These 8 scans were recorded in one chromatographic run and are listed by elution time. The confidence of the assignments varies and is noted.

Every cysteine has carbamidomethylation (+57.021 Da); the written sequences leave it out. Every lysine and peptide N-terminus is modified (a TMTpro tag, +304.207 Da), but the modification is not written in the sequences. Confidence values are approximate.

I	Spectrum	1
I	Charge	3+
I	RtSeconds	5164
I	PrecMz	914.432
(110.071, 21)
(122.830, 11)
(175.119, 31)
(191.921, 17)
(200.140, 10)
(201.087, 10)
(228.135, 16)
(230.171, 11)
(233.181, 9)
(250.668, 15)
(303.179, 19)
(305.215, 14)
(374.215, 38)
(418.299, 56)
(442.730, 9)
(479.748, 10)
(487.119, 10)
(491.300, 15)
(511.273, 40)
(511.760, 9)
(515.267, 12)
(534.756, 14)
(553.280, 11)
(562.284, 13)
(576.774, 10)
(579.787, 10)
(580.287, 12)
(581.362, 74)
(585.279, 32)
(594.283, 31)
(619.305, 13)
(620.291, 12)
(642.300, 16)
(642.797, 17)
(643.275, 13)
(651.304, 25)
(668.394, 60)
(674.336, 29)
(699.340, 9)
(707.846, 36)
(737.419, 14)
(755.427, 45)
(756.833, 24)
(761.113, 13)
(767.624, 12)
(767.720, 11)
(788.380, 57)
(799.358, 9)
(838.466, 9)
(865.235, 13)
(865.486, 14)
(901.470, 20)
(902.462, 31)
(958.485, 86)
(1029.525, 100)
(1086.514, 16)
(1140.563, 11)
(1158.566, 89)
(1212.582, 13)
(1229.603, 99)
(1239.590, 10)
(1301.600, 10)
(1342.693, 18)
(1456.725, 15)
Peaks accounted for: 175.119 (y1 +R); 303.179 (y2 +Q); 374.215 (y3 +A); 511.273 (y4 +H); 674.336 (y5 +Y); 788.380 (y6 +N); 901.470 (y7 +L); 958.485 (y8 +G); 479.748 (y8(2+)); 1029.525 (y9 +A); 515.267 (y9(2+)); 1158.566 (y10 +E); 579.787 (y10(2+)); 1229.603 (y11 +A); 1342.693 (y12 +L); 1456.725 (y13 +N); 418.299 (b1 +L); 581.362 (b2 +Y); 668.394 (b3 +S); 755.427 (b4 +S); 902.462 (b5 +M[+15.9949]); 1140.563 (y10-H2O); 1212.582 (y11-NH3); 737.419 (b4-H2O); 838.466 (b5-CH4SO); 1086.514 (b7-H3PO4); 1301.600 (b9-H3PO4); 200.140 (internal-NL-CO); 201.087 (internal-AE); 228.135 (internal-NL); 110.071 (imm H); 305.215 (cleaved tag); 580.287 (y10(2+) isotope)
Sequence: LYSSM[+15.9949]S[+79.9663]DTNLAEAGLNYHAQR
Confidence: favoured
Other candidates: LYSSM[+15.9949]SDT[+79.9663]NLAEAGLNYHAQR, outside chance

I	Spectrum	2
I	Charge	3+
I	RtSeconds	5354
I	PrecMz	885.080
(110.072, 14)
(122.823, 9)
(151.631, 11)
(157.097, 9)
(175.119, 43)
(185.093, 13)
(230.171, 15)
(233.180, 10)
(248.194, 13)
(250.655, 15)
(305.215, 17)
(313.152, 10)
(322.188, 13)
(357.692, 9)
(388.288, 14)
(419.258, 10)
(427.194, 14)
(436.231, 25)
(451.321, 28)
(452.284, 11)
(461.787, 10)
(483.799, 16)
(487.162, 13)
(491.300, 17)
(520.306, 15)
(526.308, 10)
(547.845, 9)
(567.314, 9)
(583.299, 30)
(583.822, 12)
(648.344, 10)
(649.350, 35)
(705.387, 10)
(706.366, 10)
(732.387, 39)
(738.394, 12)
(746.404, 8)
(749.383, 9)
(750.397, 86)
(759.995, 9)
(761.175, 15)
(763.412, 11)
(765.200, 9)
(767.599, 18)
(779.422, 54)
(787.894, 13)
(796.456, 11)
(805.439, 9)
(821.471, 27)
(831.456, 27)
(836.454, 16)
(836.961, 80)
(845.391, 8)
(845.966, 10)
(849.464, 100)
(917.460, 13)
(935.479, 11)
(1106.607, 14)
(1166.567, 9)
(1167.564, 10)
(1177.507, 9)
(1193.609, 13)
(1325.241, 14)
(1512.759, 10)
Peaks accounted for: 175.119 (y1 +R); 322.188 (y2 +F); 436.231 (y3 +N); 583.299 (y4 +F); 779.422 (y6 +PV); 1177.507 (y10); 419.258 (b1 +N); 520.306 (b2 +T); 649.350 (b3 +E); 750.397 (b4 +T); 849.464 (b5 +V); 935.479 (y8-H3PO4); 1166.567 (y11-H3PO4); 732.387 (b4-H2O); 831.456 (b5-H2O); 821.471 (a5); 157.097 (internal-PS-CO); 185.093 (internal-PS); 313.152 (internal-PSQ); 427.194 (internal-PSQN); 305.215 (cleaved tag); 1167.564 (y11-H3PO4 isotope)
Sequence: NTETVPSQNNSGSSS[+79.9663]PVFNFR
Confidence: favoured
Other candidates: NTETVPSQNNSGSS[+79.9663]SPVFNFR, outside chance

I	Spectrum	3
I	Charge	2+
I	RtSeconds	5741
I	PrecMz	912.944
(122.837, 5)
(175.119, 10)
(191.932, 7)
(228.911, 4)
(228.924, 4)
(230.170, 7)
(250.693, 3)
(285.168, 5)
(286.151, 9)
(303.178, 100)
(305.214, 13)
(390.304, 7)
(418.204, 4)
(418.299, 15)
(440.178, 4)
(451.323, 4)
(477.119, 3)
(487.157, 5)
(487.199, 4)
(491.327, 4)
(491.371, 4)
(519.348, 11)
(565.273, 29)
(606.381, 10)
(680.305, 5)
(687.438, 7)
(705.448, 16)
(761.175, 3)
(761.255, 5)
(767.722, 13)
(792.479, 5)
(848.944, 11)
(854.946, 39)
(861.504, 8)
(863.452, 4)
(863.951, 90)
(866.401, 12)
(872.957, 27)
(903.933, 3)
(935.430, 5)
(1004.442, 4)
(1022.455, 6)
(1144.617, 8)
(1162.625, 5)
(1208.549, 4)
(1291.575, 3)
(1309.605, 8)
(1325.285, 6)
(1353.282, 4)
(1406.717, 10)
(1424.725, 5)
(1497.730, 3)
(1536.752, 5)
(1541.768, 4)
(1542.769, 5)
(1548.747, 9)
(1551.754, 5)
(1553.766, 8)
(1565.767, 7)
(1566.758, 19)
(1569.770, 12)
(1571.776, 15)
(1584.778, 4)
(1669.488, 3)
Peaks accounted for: 175.119 (y1 +R); 303.178 (y2 +Q); 418.204 (y3 +D); 565.273 (y4 +F); 680.305 (y5 +D); 866.401 (y7 +SV); 418.299 (b1 +L); 519.348 (b2 +T); 606.381 (b3 +S); 705.448 (b4 +V); 792.479 (b5 +S); 285.168 (y2-H2O); 286.151 (y2-NH3); 935.430 (y8-H3PO4); 1022.455 (y9-H3PO4); 1208.549 (y11-H3PO4); 1309.605 (y12-H3PO4); 687.438 (b4-H2O); 861.504 (b6-H3PO4); 1162.625 (b9-H3PO4); 1424.725 (b11-H3PO4); 390.304 (a1); 863.951 (precursor-H3PO4(2+)); 903.933 (precursor-H2O(2+)); 305.214 (cleaved tag)
Sequence: LTSVSS[+79.9663]SVDFDQR
Confidence: secure

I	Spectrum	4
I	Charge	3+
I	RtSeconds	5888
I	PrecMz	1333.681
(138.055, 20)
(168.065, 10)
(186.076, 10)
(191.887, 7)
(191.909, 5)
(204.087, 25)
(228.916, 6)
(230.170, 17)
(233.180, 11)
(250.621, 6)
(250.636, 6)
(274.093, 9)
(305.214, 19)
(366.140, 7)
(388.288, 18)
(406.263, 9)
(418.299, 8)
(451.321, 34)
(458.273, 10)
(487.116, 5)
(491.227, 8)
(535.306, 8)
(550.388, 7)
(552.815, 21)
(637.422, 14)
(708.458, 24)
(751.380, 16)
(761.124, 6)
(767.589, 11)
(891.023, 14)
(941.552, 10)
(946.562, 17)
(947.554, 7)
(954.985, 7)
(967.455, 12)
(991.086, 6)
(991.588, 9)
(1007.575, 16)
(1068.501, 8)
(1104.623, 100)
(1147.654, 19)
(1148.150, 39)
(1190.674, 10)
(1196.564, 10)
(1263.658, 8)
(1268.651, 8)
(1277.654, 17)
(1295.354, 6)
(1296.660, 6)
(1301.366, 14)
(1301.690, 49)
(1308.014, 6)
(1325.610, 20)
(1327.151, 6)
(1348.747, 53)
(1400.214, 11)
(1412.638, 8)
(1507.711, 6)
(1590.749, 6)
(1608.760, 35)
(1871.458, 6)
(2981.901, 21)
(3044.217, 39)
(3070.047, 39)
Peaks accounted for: 451.321 (y1 +K); 550.388 (y2 +V); 637.422 (y3 +S); 708.458 (y4 +A); 1007.575 (y7 +PSD); 1104.623 (y8 +P); 552.815 (y8(2+)); 1348.747 (y10 +PF); 891.023 (y11(2+) +K); 941.552 (y12(2+) +T); 991.086 (y13(2+) +V); 1147.654 (y16(2+) +PSE); 406.263 (b1 +T); 305.214 (cleaved tag); 991.588 (y13(2+) isotope); 1148.150 (y16(2+) isotope)
Sequence: TQSES[+79.9663]ETQESLTPSEVTKPFPPSDASVK
Confidence: uncertain
Other candidates: TQS[+79.9663]ESETQESLTPSEVTKPFPPSDASVK, outside chance; TQSESET[+79.9663]QESLTPSEVTKPFPPSDASVK, outside chance

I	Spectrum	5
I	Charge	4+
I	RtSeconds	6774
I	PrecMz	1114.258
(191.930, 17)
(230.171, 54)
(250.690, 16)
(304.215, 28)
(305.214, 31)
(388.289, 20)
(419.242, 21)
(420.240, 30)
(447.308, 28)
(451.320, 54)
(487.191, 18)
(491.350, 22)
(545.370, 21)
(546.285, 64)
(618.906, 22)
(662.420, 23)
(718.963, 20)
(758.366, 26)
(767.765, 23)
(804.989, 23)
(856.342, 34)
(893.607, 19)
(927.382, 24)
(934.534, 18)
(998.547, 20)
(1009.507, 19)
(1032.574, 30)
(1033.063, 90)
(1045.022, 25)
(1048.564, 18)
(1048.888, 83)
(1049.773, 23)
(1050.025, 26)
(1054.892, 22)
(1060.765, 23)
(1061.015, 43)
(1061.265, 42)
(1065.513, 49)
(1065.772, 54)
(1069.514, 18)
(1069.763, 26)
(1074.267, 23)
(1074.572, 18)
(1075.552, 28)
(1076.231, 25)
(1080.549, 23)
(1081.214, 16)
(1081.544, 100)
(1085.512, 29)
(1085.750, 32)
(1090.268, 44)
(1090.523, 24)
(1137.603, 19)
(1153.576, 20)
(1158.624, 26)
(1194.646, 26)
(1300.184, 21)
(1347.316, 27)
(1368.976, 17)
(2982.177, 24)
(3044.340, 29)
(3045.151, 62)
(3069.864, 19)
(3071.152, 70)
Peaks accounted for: 451.320 (y1 +K); 304.215 (y2(2+) +R); 419.242 (y4(2+) +DD); 893.607 (b3 +GVK); 447.308 (b3(2+)); 545.370 (b5(2+) +PV); 618.906 (b6(2+) +F); 662.420 (b7(2+) +S); 718.963 (b8(2+) +I); 804.989 (b10(2+) +GD); 998.547 (b13(2+) +EEE); 1137.603 (b15(2+) +YD); 305.214 (cleaved tag)
Sequence: GVKPVFSIGDEEEYDTDEIDS[+79.9663]S[+79.9663]SM[+15.9949]SDDDRK
Confidence: outside chance
Other candidates: GVKPVFSIGDEEEYDTDEIDS[+79.9663]SSM[+15.9949]S[+79.9663]DDDRK, outside chance; GVKPVFSIGDEEEYDTDEIDS[+79.9663]SS[+79.9663]M[+15.9949]SDDDRK, outside chance; GVKPVFSIGDEEEYDTDEIDSS[+79.9663]SM[+15.9949]S[+79.9663]DDDRK, outside chance

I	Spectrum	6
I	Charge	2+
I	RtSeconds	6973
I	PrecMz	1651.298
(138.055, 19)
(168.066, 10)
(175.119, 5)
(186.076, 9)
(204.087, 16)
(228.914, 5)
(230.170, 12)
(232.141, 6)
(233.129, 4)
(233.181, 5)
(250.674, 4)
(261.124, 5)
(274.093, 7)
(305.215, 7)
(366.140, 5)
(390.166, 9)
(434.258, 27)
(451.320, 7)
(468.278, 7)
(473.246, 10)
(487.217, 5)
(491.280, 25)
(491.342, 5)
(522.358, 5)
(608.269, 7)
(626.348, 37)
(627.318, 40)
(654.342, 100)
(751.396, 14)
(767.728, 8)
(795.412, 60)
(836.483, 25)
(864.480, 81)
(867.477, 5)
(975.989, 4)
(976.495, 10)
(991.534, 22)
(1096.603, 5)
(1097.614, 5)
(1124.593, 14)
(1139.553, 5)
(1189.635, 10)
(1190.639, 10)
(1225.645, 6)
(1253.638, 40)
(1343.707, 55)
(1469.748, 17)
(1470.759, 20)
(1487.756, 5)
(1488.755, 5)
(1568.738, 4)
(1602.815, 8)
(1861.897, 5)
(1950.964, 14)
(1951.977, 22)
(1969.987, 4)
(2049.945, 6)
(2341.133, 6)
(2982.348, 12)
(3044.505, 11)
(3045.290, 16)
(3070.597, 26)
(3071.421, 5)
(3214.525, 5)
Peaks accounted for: 175.119 (y1 +R); 232.141 (y2 +G); 473.246 (y5 +PGS); 627.318 (y7 +PG); 795.412 (y9 +PA); 991.534 (y11 +PV); 1189.635 (y13 +PT); 1343.707 (y15 +PG); 434.258 (b1 +E); 491.280 (b2 +G); 654.342 (b3 +Y); 751.396 (b4 +P); 864.480 (b5 +L); 1124.593 (b7 +PY); 1253.638 (b8 +E); 1469.748 (y17-H3PO4); 1950.964 (y22-H3PO4); 975.989 (y22-H3PO4(2+)); 626.348 (a3); 836.483 (a5); 1096.603 (a7); 1225.645 (a8); 233.129 (internal-YP-CO); 261.124 (internal-YP); 390.166 (internal-PYE); 487.217 (internal-PYEP); 305.215 (cleaved tag); 976.495 (y22-H3PO4(2+) isotope); 1097.614 (a7 isotope); 1190.639 (y13 isotope); 1470.759 (y17-H3PO4 isotope); 1951.977 (y22-H3PO4 isotope)
Sequence: EGYPLPYEPPATDGS[+79.9663]PGPTPVPAPGPGSGR
Confidence: favoured
Other candidates: EGYPLPYEPPAT[+79.9663]DGSPGPTPVPAPGPGSGR, outside chance

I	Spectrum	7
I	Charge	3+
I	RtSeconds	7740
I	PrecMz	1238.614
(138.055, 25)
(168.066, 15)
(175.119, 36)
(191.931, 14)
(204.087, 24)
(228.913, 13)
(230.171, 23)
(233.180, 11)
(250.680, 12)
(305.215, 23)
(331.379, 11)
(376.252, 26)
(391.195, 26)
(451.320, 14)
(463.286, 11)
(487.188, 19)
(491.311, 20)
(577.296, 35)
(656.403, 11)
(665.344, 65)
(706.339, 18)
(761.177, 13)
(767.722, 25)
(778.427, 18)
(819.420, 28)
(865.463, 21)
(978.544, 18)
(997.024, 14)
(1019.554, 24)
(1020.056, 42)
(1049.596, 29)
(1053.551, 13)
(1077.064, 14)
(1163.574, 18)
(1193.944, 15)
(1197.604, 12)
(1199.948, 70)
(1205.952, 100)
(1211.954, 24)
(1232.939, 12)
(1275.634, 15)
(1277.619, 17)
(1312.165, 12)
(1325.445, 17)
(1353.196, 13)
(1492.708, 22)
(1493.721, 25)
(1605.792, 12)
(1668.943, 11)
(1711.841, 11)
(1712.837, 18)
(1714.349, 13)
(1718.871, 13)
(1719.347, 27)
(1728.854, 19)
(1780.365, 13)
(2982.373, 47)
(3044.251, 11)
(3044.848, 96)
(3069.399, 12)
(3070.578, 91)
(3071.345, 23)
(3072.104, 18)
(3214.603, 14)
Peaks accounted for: 175.119 (y1 +R); 391.195 (y3 +SE); 577.296 (y5 +SV); 706.339 (y6 +E); 819.420 (y7 +L); 1163.574 (y10 +ACI); 1277.619 (y11 +N); 1492.708 (y13 +SQ); 1605.792 (y14 +L); 1019.554 (y15(2+) +K); 1077.064 (y16(2+) +D); 376.252 (b1 +A); 463.286 (b2 +S); 665.344 (b4 +SD); 778.427 (b5 +L); 865.463 (b6 +S); 978.544 (b7 +I); 1197.604 (y18-NH3(2+)); 1205.952 (precursor-H3PO4(3+)); 1232.939 (precursor-NH3(3+)); 305.215 (cleaved tag); 1020.056 (y15(2+) isotope); 1493.721 (y13 isotope)
Sequence: ASSDLSIAS[+79.9663]SEEDKLSQNACILESVSER
Confidence: uncertain
Other candidates: ASSDLSIASS[+79.9663]EEDKLSQNACILESVSER, uncertain

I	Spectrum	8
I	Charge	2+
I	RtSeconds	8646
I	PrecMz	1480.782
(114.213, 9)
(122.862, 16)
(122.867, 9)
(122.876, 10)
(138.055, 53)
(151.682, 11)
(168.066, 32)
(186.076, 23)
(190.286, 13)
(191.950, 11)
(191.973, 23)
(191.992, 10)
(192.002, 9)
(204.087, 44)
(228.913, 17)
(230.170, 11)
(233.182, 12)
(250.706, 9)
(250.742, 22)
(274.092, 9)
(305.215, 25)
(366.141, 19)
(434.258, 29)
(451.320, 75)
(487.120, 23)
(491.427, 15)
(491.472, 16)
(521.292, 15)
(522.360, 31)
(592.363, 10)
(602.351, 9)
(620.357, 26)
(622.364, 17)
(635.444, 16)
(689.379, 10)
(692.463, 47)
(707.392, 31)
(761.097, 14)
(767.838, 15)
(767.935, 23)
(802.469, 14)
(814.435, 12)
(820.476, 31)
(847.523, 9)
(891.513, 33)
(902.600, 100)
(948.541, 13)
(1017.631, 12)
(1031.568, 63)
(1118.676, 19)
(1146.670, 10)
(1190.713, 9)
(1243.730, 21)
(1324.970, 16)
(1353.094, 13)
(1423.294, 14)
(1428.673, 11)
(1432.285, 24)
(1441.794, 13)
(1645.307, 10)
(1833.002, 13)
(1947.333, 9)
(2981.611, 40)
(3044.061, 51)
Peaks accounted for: 451.320 (y1 +K); 522.360 (y2 +A); 635.444 (y3 +L); 692.463 (y4 +G); 902.600 (y6 +PL); 1017.631 (y7 +D); 1118.676 (y8 +T); 434.258 (b1 +E); 521.292 (b2 +S); 620.357 (b3 +V); 707.392 (b4 +S); 820.476 (b5 +L); 891.513 (b6 +A); 948.541 (b7 +G); 1428.673 (b11); 602.351 (b3-H2O); 689.379 (b4-H2O); 802.469 (b5-H2O); 1031.568 (b8-H3PO4); 592.363 (a3); 305.215 (cleaved tag)
Sequence: ESVSLAGT[+79.9663]PSDETLATDPLGLAK
Confidence: probable
Other candidates: ESVSLAGTPS[+79.9663]DETLATDPLGLAK, outside chance

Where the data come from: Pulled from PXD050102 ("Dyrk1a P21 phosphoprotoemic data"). Species of origin: Mus musculus. Whole brains snap-frozen, trypsin-digested, fractionated by solid-phase extraction; phosphopeptides enriched by site-specific antibody immunoaffinity (protein A beads); LC-MS/MS on Orbitrap Fusion. Sample conditions: material: whole brain; time: postnatal day 21; extract: phosphopeptide immunoaffinity enrichment. Proteins were proteolysed with trypsin. Instrument: Orbitrap Fusion (fragmentation by HCD).